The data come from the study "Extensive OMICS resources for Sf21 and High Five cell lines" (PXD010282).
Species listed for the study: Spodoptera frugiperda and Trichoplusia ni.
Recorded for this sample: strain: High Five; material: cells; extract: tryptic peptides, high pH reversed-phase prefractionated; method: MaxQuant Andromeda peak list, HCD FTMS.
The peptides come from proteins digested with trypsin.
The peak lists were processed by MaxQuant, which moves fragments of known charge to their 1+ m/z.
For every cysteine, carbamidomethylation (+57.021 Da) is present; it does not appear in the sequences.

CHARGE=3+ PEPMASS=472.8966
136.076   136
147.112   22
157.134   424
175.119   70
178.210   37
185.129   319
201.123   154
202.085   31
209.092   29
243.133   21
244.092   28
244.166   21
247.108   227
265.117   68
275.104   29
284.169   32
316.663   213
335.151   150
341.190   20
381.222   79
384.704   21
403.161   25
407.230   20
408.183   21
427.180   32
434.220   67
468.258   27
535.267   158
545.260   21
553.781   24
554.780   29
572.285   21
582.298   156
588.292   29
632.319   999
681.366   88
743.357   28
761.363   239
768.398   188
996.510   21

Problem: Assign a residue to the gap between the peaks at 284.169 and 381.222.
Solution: Gap 97.053: proline (P), residue mass 97.053.

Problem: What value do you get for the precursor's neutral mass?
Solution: M = (m/z − 1.00728) × 3 = 1415.668 Da.

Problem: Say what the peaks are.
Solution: 136.08: Y immonium, 147.11: y1, 265.12: a2, 275.10: b2-18, 284.17: y2, 341.19: y6^2+, 381.22: y3, 384.70: y7^2+, 403.16: b3-18, 468.26: y4, 553.78: y10-18^2+, 582.30: y5, 681.37: y6, 768.40: y7, 996.51: y9

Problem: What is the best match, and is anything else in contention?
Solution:
- EYQDLSVNSPHK [high]

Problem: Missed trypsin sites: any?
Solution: None.

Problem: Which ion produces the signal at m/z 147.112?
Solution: The peak at m/z 147.112 is the ion y1, which here means the last residue (K), charge 1+.

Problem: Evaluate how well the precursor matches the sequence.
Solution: The theoretical value, m/z 472.8966, yields a relative error of -0.1 ppm.

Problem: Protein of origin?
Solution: Tubulin--tyrosine ligase-like protein 12 (LOC113504841, A0A7E5WS43, Trichoplusia ni), residues 306 to 317.